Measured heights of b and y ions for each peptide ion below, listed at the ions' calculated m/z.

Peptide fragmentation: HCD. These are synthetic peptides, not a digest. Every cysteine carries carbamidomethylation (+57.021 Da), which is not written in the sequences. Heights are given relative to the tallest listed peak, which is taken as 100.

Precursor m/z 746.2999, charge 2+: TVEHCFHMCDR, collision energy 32
1) 175.119: 41 (y1)
2) 201.123: 30 (b2)
3) 290.146: 6 (y2)
4) 330.166: 3 (b3)
5) 359.642: 5 (y5++)
6) 450.177: 21 (y3)
7) 467.225: 17 (b4)
8) 513.191: 16 (y7++)
9) 581.217: 35 (y4)
10) 581.721: 64 (y8++)
11) 627.255: 16 (b5)
12) 646.242: 25 (y9++)
13) 695.776: 9 (y10++)
14) 718.276: 50 (y5)
15) 774.324: 8 (b6)
16) 865.344: 70 (y6)
17) 911.383: 10 (b7)
18) 1025.375: 100 (y7)
19) 1042.423: 6 (b8)
20) 1162.434: 32 (y8)
21) 1291.477: 24 (y9)
22) 1317.481: 8 (b10)

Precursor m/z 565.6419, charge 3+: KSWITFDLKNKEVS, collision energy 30
1) 106.050: 20 (y1)
2) 205.118: 30 (y2)
3) 216.134: 14 (b2)
4) 308.676: 3 (b5++)
5) 334.161: 3 (y3)
6) 352.701: 17 (y6++)
7) 402.214: 7 (b3)
8) 409.243: 100 (y7++)
9) 439.724: 1 (b7++)
10) 462.256: 6 (y4)
11) 466.756: 4 (y8++)
12) 515.298: 24 (b4)
13) 540.290: 6 (y9++)
14) 576.299: 29 (y5)
15) 590.814: 17 (y10++)
16) 616.345: 16 (b5)
17) 617.335: 11 (b10++)
18) 647.356: 14 (y11++)
19) 681.382: 10 (b11++)
20) 704.394: 20 (y6)
21) 740.396: 18 (y12++)
22) 745.904: 26 (b12++)
23) 763.414: 6 (b6)
24) 783.912: 35 (y13++)
25) 795.438: 6 (b13++)
26) 817.478: 7 (y7)
27) 878.441: 42 (b7)
28) 932.505: 7 (y8)
29) 991.525: 6 (b8)
30) 1079.573: 6 (y9)
31) 1119.620: 1 (b9)
32) 1180.621: 9 (y10)
33) 1233.663: 2 (b10)
34) 1293.705: 2 (y11)

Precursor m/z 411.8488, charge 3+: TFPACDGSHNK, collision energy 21
1) 147.113: 1 (y1)
2) 249.123: 11 (b2)
3) 261.156: 2 (y2)
4) 271.638: 1 (y5++)
5) 398.215: 1 (y3)
6) 409.167: 2 (y7++)
7) 444.685: 3 (y8++)
8) 493.211: 100 (y9++)
9) 542.268: 2 (y5)
10) 566.746: 2 (y10++)
11) 657.295: 2 (y6)
12) 817.326: 6 (y7)
13) 888.363: 3 (y8)

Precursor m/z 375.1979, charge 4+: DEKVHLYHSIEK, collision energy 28
1) 147.113: 100 (y1)
2) 238.639: 24 (y4++)
3) 276.155: 65 (y2)
4) 307.169: 20 (y5++)
5) 341.507: 41 (b8+++)
6) 342.850: 13 (y8+++)
7) 361.695: 18 (b6++)
8) 375.873: 75 (y9+++)
9) 388.701: 30 (y6++)
10) 418.572: 45 (y10+++)
11) 445.243: 80 (y7++)
12) 461.586: 28 (y11+++)
13) 472.240: 20 (b4)
14) 476.271: 89 (y4)
15) 511.756: 38 (b8++)
16) 513.772: 63 (y8++)
17) 555.272: 36 (b9++)
18) 563.306: 29 (y9++)
19) 609.299: 17 (b5)
20) 613.330: 38 (y5)
21) 627.354: 17 (y10++)